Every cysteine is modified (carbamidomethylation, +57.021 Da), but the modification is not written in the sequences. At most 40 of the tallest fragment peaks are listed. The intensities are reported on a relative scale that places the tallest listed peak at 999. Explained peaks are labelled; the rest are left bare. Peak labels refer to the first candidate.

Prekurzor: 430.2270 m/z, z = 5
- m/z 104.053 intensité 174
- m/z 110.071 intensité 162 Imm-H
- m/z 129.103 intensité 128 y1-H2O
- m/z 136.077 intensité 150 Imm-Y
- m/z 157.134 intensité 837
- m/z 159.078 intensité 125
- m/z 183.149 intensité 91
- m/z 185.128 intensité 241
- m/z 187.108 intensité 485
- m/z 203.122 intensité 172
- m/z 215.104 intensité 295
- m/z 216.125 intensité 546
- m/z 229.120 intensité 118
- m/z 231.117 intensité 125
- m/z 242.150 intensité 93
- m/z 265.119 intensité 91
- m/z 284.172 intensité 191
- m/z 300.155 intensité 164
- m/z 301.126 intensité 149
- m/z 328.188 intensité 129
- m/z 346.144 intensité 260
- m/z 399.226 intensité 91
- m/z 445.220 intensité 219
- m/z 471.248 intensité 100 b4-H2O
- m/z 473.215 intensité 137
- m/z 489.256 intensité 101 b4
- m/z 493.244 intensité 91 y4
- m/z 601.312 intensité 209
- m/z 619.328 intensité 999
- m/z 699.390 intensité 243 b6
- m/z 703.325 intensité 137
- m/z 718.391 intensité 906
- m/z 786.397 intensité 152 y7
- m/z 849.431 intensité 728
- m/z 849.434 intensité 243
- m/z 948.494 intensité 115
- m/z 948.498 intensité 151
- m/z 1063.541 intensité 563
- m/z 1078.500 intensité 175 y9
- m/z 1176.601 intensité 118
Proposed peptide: HHITPLLSAVYEGHVSCVK
Estimated confidence: probable
Modified residues: only the fixed ones
Elemental formula: C96H151N27O27S
Calculated mass: 2146.0993 Da
Error: -0.3 ppm
Explained intensity: 13%
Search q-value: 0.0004
Protein: Myotrophin (MTPN, P58546)
Residues: 67-85
Organism: Homo sapiens
Precursor neutral mass: 2146.099 Da
Order taken from the database: H1-T4, P5-L6, L7-V10, Y11-E12, G13-V15, S16-K19

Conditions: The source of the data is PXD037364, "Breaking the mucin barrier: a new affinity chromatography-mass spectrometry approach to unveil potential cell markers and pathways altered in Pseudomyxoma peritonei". Species in the dataset: Homo sapiens and Trypanosoma cruzi cruzi. Mucin homogenised, Con A then albumin/IgG depletion columns, acetone precipitation, EasyPep trypsin digestion; nanoLC on TripleTOF 6600+, pooled DDA runs for spectral library, samples by SWATH DIA. Proteins were digested with trypsin. Instrument = TripleTOF 6600.